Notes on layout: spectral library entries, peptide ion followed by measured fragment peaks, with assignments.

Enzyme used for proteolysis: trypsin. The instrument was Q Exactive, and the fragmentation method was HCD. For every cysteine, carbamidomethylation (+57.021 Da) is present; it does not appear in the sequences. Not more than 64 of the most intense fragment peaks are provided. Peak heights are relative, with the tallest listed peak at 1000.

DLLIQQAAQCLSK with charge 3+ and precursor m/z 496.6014
• 905.448  117 y8
• 888.418  48 y8-NH3
• 805.449  114
• 777.393  182 y7
• 706.356  346 y6
• 692.364  235
• 635.322  194 y5
• 622.322  89
• 621.330  155
• 618.293  131 y5-NH3
• 580.344  38
• 535.248  41
• 508.254  198 y9-H2O^2+
• 507.256  166 y4
• 456.283  43
• 455.287  103 b4
• 444.226  36 y8-H2O^2+
• 440.288  42
• 434.204  46
• 397.212  35
• 360.130  31
• 347.229  85 y3
• 343.202  85
• 342.204  320 b3
• 327.203  276
• 324.155  129
• 301.519  95
• 292.175  37
• 278.154  40
• 257.125  47
• 242.150  109
• 240.098  105
• 234.145  166 y2
• 230.115  51
• 229.119  439 b2
• 227.176  108
• 223.108  525
• 215.140  42
• 214.119  401
• 201.124  1000 a2
• 200.103  35
• 199.181  220
• 197.129  39
• 187.072  109
• 186.124  657
• 185.129  37
• 183.113  46
• 177.102  160
• 175.119  84
• 169.098  39
• 166.087  853
• 159.077  174
• 155.082  32
• 147.113  158 y1
• 141.103  101
• 141.066  113
• 136.076  92
• 130.086  85 y1-NH3
• 129.102  187 y1-H2O
• 129.067  41
• 120.081  873
• 110.072  101
• 104.053  31
• 101.072  238 imm. Q
Posterior probability: 0.99

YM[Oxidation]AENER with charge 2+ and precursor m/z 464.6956
• 782.334  92
• 781.343  51
• 771.355  164
• 765.321  154 y6
• 701.322  174 y6-CH4SO
• 667.297  119
• 643.266  40
• 639.304  82
• 634.298  608
• 628.267  20
• 626.239  144
• 625.249  103
• 618.284  712 y5
• 617.270  48
• 577.280  84
• 576.289  53
• 568.231  204
• 547.247  115 y4
• 511.208  156
• 483.214  73
• 446.710  149
• 438.271  21
• 436.227  38
• 432.697  184 precursor-CH4SO^2+
• 424.184  22
• 420.201  52
• 418.203  98 y3
• 415.183  22
• 412.140  94
• 408.199  44
• 386.183  1000
• 383.163  36 y6^2+
• 377.669  88
• 374.150  39
• 368.669  38
• 360.227  40
• 351.170  114
• 320.156  65
• 311.106  92 b2
• 294.156  276
• 283.141  56
• 276.146  266
• 275.080  92
• 266.162  20
• 261.156  272
• 261.091  44
• 247.109  113 b2-CH4SO
• 244.166  57
• 244.130  121
• 243.147  32
• 233.095  38
• 230.081  394
• 226.119  274
• 219.113  127
• 209.093  62
• 195.089  90
• 175.119  103 y1
• 157.098  60
• 147.113  258
• 147.044  33
• 136.076  637 imm. Y
• 130.087  193
• 129.103  975
• 110.072  837
Posterior probability: 0.98

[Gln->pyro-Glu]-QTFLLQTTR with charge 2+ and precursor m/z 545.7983
• 1124.605  248
• 1023.560  287
• 910.476  516
• 882.408  84
• 827.515  108
• 796.431  169
• 752.394  256
• 735.344  114
• 731.444  116 y6
• 714.426  442
• 710.346  120
• 691.369  201
• 682.373  78
• 667.388  164
• 643.390  354
• 618.358  508 y5
• 564.234  80
• 562.807  120
• 538.348  125
• 505.274  483 y4
• 473.241  110 b4
• 445.248  104 a4
• 433.247  171
• 427.713  99
• 425.264  111
• 377.216  202 y3
• 376.228  273
• 368.177  85
• 360.153  97 b3
• 359.194  79
• 354.177  80
• 353.256  223
• 350.146  85
• 342.144  101 b3-H2O
• 341.183  105
• 312.181  127
• 311.635  88
• 268.166  319
• 263.103  348
• 258.145  101
• 244.165  102
• 240.135  142
• 235.107  334
• 233.165  82
• 215.140  90
• 211.145  275
• 201.124  128
• 187.144  127
• 185.093  81 a2
• 183.149  222
• 175.119  298 y1
• 173.128  141
• 171.113  106
• 157.134  132
• 147.113  123
• 147.044  96
• 143.082  163
• 136.076  1000
• 130.087  155
• 129.103  157
• 120.081  695 imm. F
• 119.050  118
• 115.087  241
• 110.072  101
Posterior probability: 0.99

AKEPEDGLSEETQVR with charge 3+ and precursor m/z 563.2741
• 987.478  168
• 977.499  91
• 927.440  100 b9
• 909.428  92 b9-H2O
• 876.448  428
• 875.445  151
• 858.431  98
• 848.414  1000 y7
• 840.409  256 b8
• 830.401  179 y7-H2O
• 798.360  47
• 775.403  203
• 774.394  125
• 761.378  569 y6
• 744.356  94 y6-NH3
• 743.367  122 y6-H2O
• 734.387  57
• 727.327  373 b7
• 710.314  54
• 709.318  49 b7-H2O
• 684.284  97
• 671.312  101 y12-H2O^2+
• 646.361  223
• 645.353  148
• 632.336  946 y5
• 614.324  136 y5-H2O
• 555.279  52 b5
• 554.283  48
• 553.763  54
• 530.331  86
• 512.238  58 internal PEDGL
• 510.183  130
• 503.294  693 y4
• 406.711  198
• 402.246  197 y3
• 401.287  96
• 342.131  120 internal PED
• 329.182  157 b3
• 311.172  87 b3-H2O
• 301.514  57
• 288.203  91
• 286.140  52 internal DGL
• 274.187  138 y2
• 249.090  153
• 241.083  53
• 230.115  93 internal TQ
• 227.102  108 internal EP
• 221.096  117
• 217.082  229 internal SE
• 200.140  191 b2
• 199.107  57 internal EP-CO
• 189.087  240 internal SE-CO
• 185.092  124
• 183.113  54 b2-NH3
• 175.119  456 y1
• 171.077  107
• 158.093  89 y1-NH3
• 157.097  118
• 147.113  120
• 129.103  599
• 129.066  103
• 110.072  50
• 102.055  371 imm. E
• 101.071  111 imm. Q
Posterior probability: 0.99